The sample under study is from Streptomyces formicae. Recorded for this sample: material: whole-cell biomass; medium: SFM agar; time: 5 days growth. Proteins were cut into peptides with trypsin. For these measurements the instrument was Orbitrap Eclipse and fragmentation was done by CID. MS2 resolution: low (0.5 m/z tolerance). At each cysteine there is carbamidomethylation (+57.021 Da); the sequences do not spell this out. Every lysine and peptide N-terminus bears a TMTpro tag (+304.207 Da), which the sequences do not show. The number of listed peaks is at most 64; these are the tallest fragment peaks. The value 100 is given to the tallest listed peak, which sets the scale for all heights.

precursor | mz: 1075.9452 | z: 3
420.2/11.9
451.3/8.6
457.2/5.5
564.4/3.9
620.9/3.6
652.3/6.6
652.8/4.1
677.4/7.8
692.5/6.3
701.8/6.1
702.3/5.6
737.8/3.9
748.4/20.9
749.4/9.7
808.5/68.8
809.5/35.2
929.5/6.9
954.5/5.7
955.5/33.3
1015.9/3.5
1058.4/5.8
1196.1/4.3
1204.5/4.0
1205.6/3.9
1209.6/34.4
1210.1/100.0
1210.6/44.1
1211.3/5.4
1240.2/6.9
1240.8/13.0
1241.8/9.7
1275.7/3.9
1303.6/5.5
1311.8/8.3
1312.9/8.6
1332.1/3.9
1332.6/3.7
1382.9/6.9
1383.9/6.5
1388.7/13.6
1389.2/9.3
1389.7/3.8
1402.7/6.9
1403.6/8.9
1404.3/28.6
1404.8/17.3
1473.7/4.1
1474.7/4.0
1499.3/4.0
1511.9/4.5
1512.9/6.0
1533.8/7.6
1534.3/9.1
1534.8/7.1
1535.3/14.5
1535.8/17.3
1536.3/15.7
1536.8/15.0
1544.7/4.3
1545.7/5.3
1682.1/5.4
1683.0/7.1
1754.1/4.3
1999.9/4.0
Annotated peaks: 420.2 -> b1, 451.3 -> y1, 564.4 -> y2, 620.9 -> y5^2+, 677.4 -> b4, 701.8 -> b11^2+, 748.4 -> b5, 749.4 -> b5 isotope, 808.5 -> y4, 809.5 -> y4 isotope, 1204.5 -> b9, 1210.1 -> b19^2+, 1240.2 -> y18^2+, 1240.8 -> y5, 1241.8 -> y5 isotope, 1303.6 -> b10, 1311.8 -> y6, 1312.9 -> y6 isotope, 1382.9 -> y7, 1383.9 -> y7 isotope, 1388.7 -> b22^2+, 1402.7 -> b11, 1404.3 -> y22^2+, 1473.7 -> b12, 1474.7 -> b12 isotope, 1511.9 -> y8, 1544.7 -> b13, 1682.1 -> y10
Proposed peptide: DGAEAPTEEVVAAGLEAAKPFIK, 99%
Modifications: only the fixed ones
Monoisotopic mass: 3224.8114 Da